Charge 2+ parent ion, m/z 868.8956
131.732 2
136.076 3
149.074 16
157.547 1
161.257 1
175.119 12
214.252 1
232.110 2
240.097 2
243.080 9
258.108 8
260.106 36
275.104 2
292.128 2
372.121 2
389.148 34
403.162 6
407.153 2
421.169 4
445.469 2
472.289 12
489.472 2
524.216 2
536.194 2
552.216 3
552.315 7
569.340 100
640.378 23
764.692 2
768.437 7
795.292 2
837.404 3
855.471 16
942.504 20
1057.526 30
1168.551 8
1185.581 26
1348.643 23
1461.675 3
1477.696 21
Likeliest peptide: MQEYQDSSQAPPSLR [near certain]
Theoretical neutral mass: 1735.7835 Da
Precursor mass error: -4.0 ppm
Matched intensity: 92%
Bonds covered: 11 of 14
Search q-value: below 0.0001
Protein's organism: Paracoccus denitrificans
Order not fixed by the main ion series: M1-Q2, P12-L14
Ions assigned: y1 175.12, y4 472.29, y5 569.34, y6 640.38, y7 768.44, y8 855.47, y9 942.50, y10 1057.53, y11 1185.58, y12 1348.64, y13 1477.70, b2 260.11, b3 389.15, b4 552.22, b6 795.29, y5-NH3 552.32, y11-NH3 1168.55, b2-NH3 243.08, b3-NH3 372.12, a2 232.11, a4 524.22, int(QE-H2O) 240.10, int(QE) 258.11, int(YQ) 292.13, int(QEY-H2O) 403.16, int(YQD) 407.15, int(QEY) 421.17, immonium Y 136.08

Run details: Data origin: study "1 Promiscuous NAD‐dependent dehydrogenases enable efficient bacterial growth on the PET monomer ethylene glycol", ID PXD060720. Source species: Paracoccus denitrificans SD1. Proteolysis was carried out with trypsin. The spectra come from Orbitrap Exploris 480, and fragmentation was by HCD.